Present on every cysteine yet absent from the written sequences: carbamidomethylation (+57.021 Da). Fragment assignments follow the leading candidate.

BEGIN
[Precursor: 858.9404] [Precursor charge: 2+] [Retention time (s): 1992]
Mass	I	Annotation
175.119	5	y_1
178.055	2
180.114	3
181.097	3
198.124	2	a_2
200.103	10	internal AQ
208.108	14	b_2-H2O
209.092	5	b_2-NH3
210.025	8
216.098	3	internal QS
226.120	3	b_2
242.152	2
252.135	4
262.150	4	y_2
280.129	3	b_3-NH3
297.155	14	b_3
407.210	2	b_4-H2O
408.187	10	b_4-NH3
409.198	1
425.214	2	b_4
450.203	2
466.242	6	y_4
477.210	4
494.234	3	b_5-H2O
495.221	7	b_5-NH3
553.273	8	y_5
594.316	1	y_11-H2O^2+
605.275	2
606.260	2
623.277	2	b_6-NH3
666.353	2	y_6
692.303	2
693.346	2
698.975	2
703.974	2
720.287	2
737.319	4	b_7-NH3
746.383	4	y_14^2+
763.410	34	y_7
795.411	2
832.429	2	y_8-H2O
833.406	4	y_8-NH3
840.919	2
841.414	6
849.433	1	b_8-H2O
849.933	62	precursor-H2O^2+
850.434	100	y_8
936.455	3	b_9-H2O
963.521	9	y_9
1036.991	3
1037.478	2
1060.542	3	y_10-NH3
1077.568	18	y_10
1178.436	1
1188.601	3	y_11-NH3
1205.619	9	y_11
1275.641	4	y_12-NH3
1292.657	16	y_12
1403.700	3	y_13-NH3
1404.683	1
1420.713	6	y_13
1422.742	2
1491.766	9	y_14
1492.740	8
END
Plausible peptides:
* QPAQSQNLSPLSGFSR - very strong
Mods: none
Monoisotopic mass: 1715.8591 Da
Explained intensity: 86%
Species: Homo sapiens
Measured neutral mass: 1715.866 Da

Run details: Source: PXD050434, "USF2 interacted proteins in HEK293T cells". The material is from Homo sapiens. Experimental condition: strain: HEK293T; material: cells; genotype: overexpression of GFP-USF2; treatment: GFP-Trap pull-down (bait GFP-USF2); extract: GFP-Trap eluate. enzyme=trypsin. The fragmentation method was HCD, and the measurements were made on Orbitrap Exploris 240.